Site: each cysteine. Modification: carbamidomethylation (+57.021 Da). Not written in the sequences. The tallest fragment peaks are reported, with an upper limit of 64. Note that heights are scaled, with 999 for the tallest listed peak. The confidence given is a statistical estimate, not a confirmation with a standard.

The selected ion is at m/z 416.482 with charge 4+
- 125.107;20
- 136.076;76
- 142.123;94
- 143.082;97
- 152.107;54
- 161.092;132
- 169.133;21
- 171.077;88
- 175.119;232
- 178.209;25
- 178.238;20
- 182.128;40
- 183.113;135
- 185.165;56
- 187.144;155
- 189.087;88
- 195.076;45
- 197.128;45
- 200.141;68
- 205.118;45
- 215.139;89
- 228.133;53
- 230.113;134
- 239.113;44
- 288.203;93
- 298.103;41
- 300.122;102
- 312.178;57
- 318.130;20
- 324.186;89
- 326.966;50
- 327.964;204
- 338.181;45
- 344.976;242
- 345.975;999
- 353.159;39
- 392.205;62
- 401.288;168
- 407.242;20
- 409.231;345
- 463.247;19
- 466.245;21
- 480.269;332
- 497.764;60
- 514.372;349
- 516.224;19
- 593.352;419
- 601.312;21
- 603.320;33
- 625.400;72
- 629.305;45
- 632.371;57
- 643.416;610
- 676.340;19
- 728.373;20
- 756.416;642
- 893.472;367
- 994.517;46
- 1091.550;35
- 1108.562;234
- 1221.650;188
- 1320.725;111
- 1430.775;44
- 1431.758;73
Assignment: LTQVLNTHYIAPHR, probability 0.99
Modifications: none; Formula: C75H119N23O20; Intensity explained: 49%; Backbone bonds with an ion: 12 of 13; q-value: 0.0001; Precursor neutral mass: 1661.899 Da; Order not shown by the fragments: L1-T2
Marked peaks: 175.12 (y_1), 312.18 (y_2), 409.23 (y_3), 205.12 (y_3 2+), 480.27 (y_4), 593.35 (y_5), 756.42 (y_6), 893.47 (y_7), 994.52 (y_8), 497.76 (y_8 2+), 1108.56 (y_9), 1221.65 (y_10), 1320.73 (y_11), 215.14 (b_2), 392.21 (y_3-NH3), 463.25 (y_4-NH3), 1091.55 (y_9-NH3), 1430.78 (y_12-H2O), 1431.76 (y_12-NH3), 197.13 (b_2-H2O), 187.14 (a_2), 200.14 (int(QV-CO)), 228.13 (int(QV)), 230.11 (int(TQ)), 239.11 (int(TH)), 353.16 (int(NTH)), 516.22 (int(NTHY)), 136.08 (Imm-Y)

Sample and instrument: The study covers Spodoptera frugiperda and Trichoplusia ni. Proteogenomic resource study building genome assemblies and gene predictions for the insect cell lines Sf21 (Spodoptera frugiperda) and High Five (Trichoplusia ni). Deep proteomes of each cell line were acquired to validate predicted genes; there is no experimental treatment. Experimental condition: strain: High Five; material: cells; extract: tryptic peptides, high pH reversed-phase prefractionated; method: MaxQuant Andromeda peak list, HCD FTMS. The proteins had been digested by trypsin. Note that fragments of known charge are reported as if singly charged.